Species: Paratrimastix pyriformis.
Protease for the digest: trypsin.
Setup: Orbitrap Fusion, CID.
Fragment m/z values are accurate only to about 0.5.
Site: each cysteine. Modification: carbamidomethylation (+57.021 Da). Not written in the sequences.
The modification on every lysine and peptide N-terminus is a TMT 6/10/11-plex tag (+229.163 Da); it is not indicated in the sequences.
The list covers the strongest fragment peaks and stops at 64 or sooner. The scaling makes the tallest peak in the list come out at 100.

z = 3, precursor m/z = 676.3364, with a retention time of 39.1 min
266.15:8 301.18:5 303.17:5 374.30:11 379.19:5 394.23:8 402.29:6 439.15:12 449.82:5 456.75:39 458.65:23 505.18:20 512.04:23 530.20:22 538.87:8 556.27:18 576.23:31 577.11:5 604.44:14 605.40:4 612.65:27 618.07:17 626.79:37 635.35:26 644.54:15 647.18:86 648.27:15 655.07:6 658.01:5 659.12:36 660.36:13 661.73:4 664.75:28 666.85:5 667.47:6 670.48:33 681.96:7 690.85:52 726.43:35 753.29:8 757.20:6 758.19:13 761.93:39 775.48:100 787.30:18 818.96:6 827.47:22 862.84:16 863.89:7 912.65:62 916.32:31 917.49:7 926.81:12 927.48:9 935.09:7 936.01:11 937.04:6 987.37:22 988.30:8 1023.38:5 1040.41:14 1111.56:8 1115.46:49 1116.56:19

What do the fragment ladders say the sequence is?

At charge 3+, a precursor m/z of 676.3364 gives a neutral mass of 2025.987 Da.

Beginning at water plus a proton (19.018), read the y ions from the C-terminus:
y2 303.17: +284.15 = possibly F + H, or H + M(+15.99), or Q + R
y4 505.18: +202.01 = possibly A + M, or D + S, or T + T
y5 576.23: +71.05 = A
y6 647.18: +70.95 = A
y7 775.48: +128.30 = Q
y9 1040.41: +264.93 = possibly H + Q
y10 1111.56: +71.15 = A
Subtracting the last y ion from MH+: 915.43 = a stretch of undetermined residues

Stepping through the b ions from the N-terminus, beginning from a proton (1.007):
b1 301.18: +300.17 = A with the terminal +229.16
b2 402.29: +101.11 = T
b3 530.20: +127.91 = Q
b4 659.12: +128.92 = E
b5 787.30: +128.18 = Q
b6 916.32: +129.02 = E
b7 987.37: +71.05 = A
b8 1115.46: +128.09 = Q

Across the two ladders, b 1115.46 to the complement of y 775.48: 137.06 = H

Partial sequence: ATQEQEAQHQAA{202.01}{284.15}.

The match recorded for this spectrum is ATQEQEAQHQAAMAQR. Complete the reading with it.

The gap of 202.01 is MA, calculated 202.078.
The gap of 284.15 is QR, calculated 284.160.
Total: 2025.985 Da calculated, 2025.987 Da from the precursor.

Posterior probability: 99%
Fragment matches: 301.18 = b1; 303.17 = y2; 394.23 = b5 2+; 402.29 = b2; 456.75 = y8 2+; 458.65 = b6 2+; 505.18 = y4; 530.20 = b3; 556.27 = y10 2+; 576.23 = y5; 577.11 = y5 isotope; 626.79 = b9 2+; 647.18 = y6; 648.27 = y6 isotope; 659.12 = b4; 670.48 = precursor-H2O 3+; 690.85 = b10 2+; 726.43 = b11 2+; 757.20 = y7-H2O; 758.19 = y7-NH3; 761.93 = b12 2+; 775.48 = y7; 787.30 = b5; 827.47 = b13 2+; 862.84 = b14 2+; 916.32 = b6; 917.49 = b6 isotope; 926.81 = b15 2+; 987.37 = b7; 988.30 = b7 isotope; 1023.38 = y9-NH3; 1040.41 = y9; 1111.56 = y10; 1115.46 = b8; 1116.56 = b8 isotope